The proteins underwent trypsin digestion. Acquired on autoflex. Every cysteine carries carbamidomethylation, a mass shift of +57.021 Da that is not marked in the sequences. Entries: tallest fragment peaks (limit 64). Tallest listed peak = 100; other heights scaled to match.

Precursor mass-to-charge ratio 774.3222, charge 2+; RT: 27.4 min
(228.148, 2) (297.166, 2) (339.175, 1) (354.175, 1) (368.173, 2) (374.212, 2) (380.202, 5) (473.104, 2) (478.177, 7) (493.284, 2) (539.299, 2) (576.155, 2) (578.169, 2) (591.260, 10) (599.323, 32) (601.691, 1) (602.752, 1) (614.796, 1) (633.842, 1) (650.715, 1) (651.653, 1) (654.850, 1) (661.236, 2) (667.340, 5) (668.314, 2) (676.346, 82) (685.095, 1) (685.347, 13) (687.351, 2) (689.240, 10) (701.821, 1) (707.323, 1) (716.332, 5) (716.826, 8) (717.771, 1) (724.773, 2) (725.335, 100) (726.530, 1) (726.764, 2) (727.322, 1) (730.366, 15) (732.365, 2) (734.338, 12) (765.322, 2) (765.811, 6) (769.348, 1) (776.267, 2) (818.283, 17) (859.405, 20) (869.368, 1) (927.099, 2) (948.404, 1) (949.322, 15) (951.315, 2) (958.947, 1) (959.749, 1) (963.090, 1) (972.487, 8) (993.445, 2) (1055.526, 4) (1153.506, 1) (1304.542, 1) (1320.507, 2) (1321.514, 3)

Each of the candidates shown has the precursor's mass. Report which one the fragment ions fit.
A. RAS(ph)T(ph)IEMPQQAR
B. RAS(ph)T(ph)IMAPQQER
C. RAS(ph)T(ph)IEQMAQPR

A fits best. Ion types: b and y; matched: 12 for A, 7 for B and 9 for C.

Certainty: confident
Ions assigned: b2 (228.15), b3-H3PO4 (297.17), int. PQQ (354.18), y3 (374.21), b4-H3PO4 (478.18), b4 (576.16), b5-H3PO4 (591.26), y5 (599.32), b5 (689.24), prec-H3PO4^2 (725.34), y6 (730.37), prec-H2O^2 (765.32), prec-NH3^2 (765.81), b6 (818.28), y7 (859.41), b8-H3PO4 (948.40), b7 (949.32), y8 (972.49), y9-H3PO4 (1055.53), y9 (1153.51), y10 (1320.51), y10 M+1 (1321.51)